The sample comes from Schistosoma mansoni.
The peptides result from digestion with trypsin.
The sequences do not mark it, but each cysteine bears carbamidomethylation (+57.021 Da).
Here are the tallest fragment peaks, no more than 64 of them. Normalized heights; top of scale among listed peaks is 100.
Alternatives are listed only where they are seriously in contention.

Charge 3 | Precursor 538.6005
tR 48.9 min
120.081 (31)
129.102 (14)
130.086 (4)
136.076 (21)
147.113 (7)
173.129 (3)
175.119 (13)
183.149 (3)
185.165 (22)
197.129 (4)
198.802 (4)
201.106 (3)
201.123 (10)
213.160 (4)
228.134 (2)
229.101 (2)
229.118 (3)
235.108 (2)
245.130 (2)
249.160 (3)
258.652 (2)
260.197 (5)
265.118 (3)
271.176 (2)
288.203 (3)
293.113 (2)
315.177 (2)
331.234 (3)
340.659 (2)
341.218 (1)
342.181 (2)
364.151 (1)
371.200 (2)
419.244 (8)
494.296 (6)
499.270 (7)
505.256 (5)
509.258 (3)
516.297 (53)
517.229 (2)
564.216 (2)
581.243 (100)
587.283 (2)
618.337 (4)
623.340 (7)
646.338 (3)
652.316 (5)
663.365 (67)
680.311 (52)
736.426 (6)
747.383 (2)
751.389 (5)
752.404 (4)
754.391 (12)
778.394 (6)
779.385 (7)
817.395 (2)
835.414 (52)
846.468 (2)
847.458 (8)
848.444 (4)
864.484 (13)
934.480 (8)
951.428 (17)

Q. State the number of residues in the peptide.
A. It contains 14 residues.

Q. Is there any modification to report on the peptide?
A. None.

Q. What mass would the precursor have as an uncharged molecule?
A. (m/z − 1.00728) × 3 = 1612.780 Da.

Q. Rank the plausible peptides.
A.
1. HRDGDVVGDFPMLR	almost certain

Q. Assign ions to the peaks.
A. 120.08 (Imm-F), 175.12 (y1), 201.11 (PM-CO internal), 229.10 (PM internal), 245.13 (FP internal), 258.65 (y4++), 271.18 (y2-NH3), 288.20 (y2), 340.66 (b6++), 419.24 (y3), 499.27 (y4-NH3), 516.30 (y4), 564.22 (b5-NH3), 581.24 (b5), 646.34 (y5-NH3), 652.32 (a6), 663.37 (y5), 680.31 (b6), 751.39 (a7), 778.39 (y6), 779.39 (b7), 817.40 (y7-H2O), 835.41 (y7), 934.48 (y8), 951.43 (b9)
Looks chimeric with: LVQIEYALK/2 at m/z 538.82, with 147.11 (y1), 213.16 (b2), 260.20 (y2), 331.23 (y3), 341.22 (b3), 494.30 (y4), 623.34 (y5), 736.43 (y6), 864.48 (y7)